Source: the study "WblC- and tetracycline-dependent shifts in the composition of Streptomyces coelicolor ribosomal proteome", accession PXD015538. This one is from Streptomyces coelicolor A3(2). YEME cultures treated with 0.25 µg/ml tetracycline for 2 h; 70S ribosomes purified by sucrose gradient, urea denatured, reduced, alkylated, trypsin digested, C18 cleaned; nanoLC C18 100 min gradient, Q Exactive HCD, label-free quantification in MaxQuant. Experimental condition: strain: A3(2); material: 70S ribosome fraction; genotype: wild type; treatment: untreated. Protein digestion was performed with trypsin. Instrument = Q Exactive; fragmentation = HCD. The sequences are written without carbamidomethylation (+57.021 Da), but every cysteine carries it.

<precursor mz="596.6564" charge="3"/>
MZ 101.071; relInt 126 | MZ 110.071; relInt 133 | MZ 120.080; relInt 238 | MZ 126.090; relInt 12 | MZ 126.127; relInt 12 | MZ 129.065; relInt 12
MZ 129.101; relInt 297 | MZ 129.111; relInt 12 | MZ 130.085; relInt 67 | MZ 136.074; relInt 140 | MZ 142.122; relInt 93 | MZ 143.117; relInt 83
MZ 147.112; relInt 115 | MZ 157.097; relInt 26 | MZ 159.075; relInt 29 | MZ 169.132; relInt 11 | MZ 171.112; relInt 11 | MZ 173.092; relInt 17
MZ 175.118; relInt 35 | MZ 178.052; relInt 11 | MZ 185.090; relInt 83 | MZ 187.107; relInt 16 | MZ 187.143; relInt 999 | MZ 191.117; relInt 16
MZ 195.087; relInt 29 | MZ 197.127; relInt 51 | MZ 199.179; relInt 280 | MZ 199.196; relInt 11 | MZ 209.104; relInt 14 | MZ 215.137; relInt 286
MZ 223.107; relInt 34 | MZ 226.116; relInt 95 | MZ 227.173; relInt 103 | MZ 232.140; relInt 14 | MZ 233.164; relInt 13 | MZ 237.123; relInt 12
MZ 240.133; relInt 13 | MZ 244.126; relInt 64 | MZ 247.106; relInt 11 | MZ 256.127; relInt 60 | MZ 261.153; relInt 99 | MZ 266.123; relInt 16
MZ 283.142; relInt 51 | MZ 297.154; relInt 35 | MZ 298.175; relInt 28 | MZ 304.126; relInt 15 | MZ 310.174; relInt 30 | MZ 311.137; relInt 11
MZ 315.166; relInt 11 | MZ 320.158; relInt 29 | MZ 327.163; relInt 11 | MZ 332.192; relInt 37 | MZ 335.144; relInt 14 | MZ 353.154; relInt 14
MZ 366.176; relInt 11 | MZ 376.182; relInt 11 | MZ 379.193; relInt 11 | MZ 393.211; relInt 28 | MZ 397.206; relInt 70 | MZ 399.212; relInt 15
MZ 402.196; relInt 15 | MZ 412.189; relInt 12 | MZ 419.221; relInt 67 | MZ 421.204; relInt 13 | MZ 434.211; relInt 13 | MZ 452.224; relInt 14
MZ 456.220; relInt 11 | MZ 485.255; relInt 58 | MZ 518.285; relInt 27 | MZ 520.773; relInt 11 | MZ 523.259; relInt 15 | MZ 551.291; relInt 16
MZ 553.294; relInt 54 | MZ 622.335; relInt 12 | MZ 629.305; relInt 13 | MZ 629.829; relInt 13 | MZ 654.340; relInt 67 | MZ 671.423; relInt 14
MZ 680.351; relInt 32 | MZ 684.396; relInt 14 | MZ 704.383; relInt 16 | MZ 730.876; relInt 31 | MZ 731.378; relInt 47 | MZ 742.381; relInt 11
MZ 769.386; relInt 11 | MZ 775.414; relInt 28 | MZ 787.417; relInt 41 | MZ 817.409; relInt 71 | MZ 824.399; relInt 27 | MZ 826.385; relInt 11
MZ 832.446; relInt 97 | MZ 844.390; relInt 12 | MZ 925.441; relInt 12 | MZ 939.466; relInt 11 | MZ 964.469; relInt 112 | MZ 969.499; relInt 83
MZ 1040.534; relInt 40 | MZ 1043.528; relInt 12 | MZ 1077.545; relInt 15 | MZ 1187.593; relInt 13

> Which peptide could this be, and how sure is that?
TLITTAFAHGASVVSANK 0.99

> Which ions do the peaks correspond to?
  187.143 a2
  129.101 y1-H2O
  215.137 b2
  120.080 immonium F
  110.071 immonium H
  101.071 int(GA-CO)
  147.112 y1
  261.153 y2
  832.446 y9
  969.499 y10
  130.085 y1-NH3
  419.221 y4
  244.126 y2-NH3
  485.255 y10^2
  197.127 b2-H2O
  731.378 y15^2 13C
  787.417 y16^2
  1040.534 y11
  332.192 y3
  680.351 y14^2
  730.876 y15^2
  195.087 int(HG)
  320.158 int(TAF)
  159.075 int(AS)
  775.414 y8
  518.285 y5
  173.092 int(TA)
  704.383 y7
  266.123 int(AHG)
  187.107 int(SV)
  402.196 y4-NH3
  353.154 int(HGAS)
  421.204 int(TTAF)
  1187.593 y12
  629.829 y13^2
  129.065 int(GA)
  315.166 y3-NH3
  520.773 y11^2
Probable second peptide in the scan: ILFYTGVSYK, charge 2, m/z 595.82; its peaks: b2 227.173, y2 310.174, y3 397.206, y5 553.294, y6 654.340, y8 964.469, y9 1077.545